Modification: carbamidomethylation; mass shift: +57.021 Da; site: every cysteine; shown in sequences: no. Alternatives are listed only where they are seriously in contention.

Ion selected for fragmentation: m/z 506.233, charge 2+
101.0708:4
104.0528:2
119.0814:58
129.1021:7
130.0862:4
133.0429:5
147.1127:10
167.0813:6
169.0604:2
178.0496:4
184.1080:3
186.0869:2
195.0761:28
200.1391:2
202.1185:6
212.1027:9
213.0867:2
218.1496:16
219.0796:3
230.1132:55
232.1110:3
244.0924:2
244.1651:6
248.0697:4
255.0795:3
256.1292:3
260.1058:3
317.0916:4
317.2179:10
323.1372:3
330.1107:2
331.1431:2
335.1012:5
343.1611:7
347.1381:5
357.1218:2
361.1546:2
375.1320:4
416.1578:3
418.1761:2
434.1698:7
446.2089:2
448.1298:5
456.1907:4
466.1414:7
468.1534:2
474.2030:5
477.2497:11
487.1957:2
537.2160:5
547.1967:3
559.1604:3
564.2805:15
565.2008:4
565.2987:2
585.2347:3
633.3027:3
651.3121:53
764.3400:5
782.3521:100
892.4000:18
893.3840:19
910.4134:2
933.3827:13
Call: TQMSSCVAK
Certainty: 99%
Molecular formula: C39H70N12O15S2 | Calculated monoisotopic mass: 1010.4525 Da | Share of listed intensity explained: 68% | Backbone bonds with an ion: 8 of 8 | Observed mass: 1010.451 Da | Residues the ladder does not order: none
Matched peaks:
m/z 101.07: imm(Q)
m/z 104.05: imm(M)
m/z 129.10: y1-18
m/z 130.09: y1-17
m/z 133.04: imm(C(cam))
m/z 147.11: y1
m/z 200.14: y2-18
m/z 202.12: a2
m/z 212.10: b2-18
m/z 213.09: b2-17
m/z 218.15: y2
m/z 219.08: internal MS
m/z 230.11: b2
m/z 232.11: internal QM-28
m/z 248.07: internal SC
m/z 260.11: internal QM
m/z 317.09: internal SSC-18
m/z 317.22: y3
m/z 331.14: internal CVA
m/z 335.10: internal SSC
m/z 347.14: internal QMS
m/z 361.15: b3
m/z 418.18: internal SCVA
m/z 434.17: internal QMSS
m/z 466.14: internal MSSC
m/z 477.25: y4
m/z 564.28: y5
m/z 633.30: y6-18
m/z 651.31: y6
m/z 764.34: y7-18
m/z 782.35: y7
m/z 892.40: y8-18
m/z 893.38: y8-17
m/z 910.41: y8

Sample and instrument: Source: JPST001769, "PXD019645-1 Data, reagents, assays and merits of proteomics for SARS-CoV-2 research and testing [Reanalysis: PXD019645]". Proteolytic enzyme: trypsin. The peptides were measured on Orbitrap Fusion Lumos.